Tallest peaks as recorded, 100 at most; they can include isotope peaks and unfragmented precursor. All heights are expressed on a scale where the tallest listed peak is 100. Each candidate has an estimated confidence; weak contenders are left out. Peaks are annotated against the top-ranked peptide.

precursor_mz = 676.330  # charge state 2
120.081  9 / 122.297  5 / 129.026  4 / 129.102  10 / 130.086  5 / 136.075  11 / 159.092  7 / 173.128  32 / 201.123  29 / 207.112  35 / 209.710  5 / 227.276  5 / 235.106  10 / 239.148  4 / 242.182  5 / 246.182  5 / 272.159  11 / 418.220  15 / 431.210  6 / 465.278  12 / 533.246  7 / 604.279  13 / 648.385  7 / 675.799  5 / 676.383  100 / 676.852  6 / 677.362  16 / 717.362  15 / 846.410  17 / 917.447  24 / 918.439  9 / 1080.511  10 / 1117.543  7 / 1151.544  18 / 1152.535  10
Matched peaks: 136.075 imm Y; 159.092 imm W; 173.128 a2; 201.123 b2; 207.112 internal AY-CO; 235.106 internal AY; 272.159 b3; 418.220 y3; 533.246 y4; 604.279 y5; 717.362 y6; 846.410 y7; 917.447 y8; 1080.511 y9; 1151.544 y10
Matches:
1. SIAYAELADGWR (90%)
Modified residues: none; Elemental formula: C61H90N16O19; Monoisotopic mass: 1350.6568 Da; Share of listed intensity explained: 52%; Backbone bonds with an ion: 8 of 11; Measured neutral mass: 1350.645 Da; Cleavage: one end was not made by the enzyme; Residues the ladder does not order: S1-I2, G10-R12

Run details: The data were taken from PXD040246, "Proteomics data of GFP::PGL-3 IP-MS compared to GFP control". Source organism: Caenorhabditis elegans. Sample details: material: embryos; treatment: heat stress (26 °C); extract: GFP-Trap immunoprecipitation. Digestion enzyme: trypsin. Acquisition details: instrument Orbitrap Exploris 480, fragmentation HCD.